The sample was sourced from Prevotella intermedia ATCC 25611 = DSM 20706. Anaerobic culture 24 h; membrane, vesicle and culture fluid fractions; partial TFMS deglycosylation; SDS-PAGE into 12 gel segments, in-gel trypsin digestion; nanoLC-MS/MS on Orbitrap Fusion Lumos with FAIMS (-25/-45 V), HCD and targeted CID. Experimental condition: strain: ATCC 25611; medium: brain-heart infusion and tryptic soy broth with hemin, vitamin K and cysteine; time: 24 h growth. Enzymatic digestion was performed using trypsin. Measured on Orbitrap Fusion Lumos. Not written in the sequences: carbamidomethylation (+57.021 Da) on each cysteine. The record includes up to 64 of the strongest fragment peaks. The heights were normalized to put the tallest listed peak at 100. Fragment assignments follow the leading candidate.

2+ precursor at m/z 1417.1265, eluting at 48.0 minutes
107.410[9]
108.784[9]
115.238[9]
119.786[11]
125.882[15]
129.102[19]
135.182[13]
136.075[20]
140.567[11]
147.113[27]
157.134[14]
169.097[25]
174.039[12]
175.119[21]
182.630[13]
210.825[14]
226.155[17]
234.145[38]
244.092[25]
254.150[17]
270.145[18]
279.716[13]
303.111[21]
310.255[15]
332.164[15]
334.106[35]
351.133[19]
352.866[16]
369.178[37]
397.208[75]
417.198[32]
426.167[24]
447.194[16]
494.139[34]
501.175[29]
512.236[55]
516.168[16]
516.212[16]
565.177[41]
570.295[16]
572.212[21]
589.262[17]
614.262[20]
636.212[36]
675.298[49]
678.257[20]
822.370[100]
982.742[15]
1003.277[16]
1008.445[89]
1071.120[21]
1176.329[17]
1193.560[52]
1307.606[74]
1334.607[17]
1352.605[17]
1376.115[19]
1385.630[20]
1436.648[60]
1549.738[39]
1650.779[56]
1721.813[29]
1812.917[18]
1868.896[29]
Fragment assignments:
147.11  y1 +K
234.15  y2 +S
397.21  y3 +Y
512.24  y4 +D
675.30  y5 +Y
822.37  y6 +F
1008.45  y7 +W
1193.56  y9 +GK
1307.61  y10 +N
1436.65  y11 +E
1549.74  y12 +L
1650.78  y13 +T
1721.81  y14 +A
1868.90  y15 +F
332.16  b3 +IAM[+15.9949]
447.19  b4 +D
678.26  b6 +CA
129.10  y1-18
614.26  b6-64
157.13  a2
244.09  internal-EN
303.11  internal-CAA
334.11  internal-AM[+15.9949]D
426.17  internal-FYD
494.14  internal-AM[+15.9949]DC
136.08  imm. Y
Putative IDs:
1) IAM[+15.9949]DCAASEFATLENGKWFYDYSK (confidence 99%)
Chemical formula: C127H181N29O41S2
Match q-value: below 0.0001
Measured neutral mass: 2832.238 Da